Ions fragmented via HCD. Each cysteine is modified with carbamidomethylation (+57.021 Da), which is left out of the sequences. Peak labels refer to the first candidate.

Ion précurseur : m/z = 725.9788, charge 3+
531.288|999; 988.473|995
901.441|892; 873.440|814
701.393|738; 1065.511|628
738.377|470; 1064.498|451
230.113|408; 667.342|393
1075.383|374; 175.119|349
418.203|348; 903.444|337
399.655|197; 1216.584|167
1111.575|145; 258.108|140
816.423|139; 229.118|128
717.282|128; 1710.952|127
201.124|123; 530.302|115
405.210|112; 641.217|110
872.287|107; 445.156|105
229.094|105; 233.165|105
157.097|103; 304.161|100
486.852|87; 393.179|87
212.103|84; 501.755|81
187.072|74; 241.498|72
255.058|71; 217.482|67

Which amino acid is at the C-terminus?
R, that is, arginine.

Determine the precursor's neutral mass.
2174.915 Da, obtained as 3 × (m/z − 1.00728).

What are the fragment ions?
- 175.119: y_1+
- 187.072: internal GE
- 201.124: internal DI-CO
- 229.094: b_2+
- 229.118: internal DI
- 258.108: internal AAD
- 304.161: y_2+
- 418.203: y_3+
- 531.288: y_4+
- 641.217: b_7-NH3+
- 701.393: y_6+
- 816.423: y_7+
- 872.287: b_9-NH3+
- 873.440: y_8+
- 988.473: y_9+
- 1075.383: b_11+
- 1216.584: y_11+

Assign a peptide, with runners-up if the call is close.
  NNGEGDACAADIDGDGILNER [99%]

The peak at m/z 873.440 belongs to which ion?
m/z 873.440 represents y_8+, namely the last 8 residues (GDGILNER), charge 1+.

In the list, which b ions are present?
b2 and b11.

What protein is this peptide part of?
Thrombospondin-1 (THBS1, P07996), residues 790 to 810.

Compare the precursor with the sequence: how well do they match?
Theoretical m/z = 725.9784, thus error = +0.5 ppm.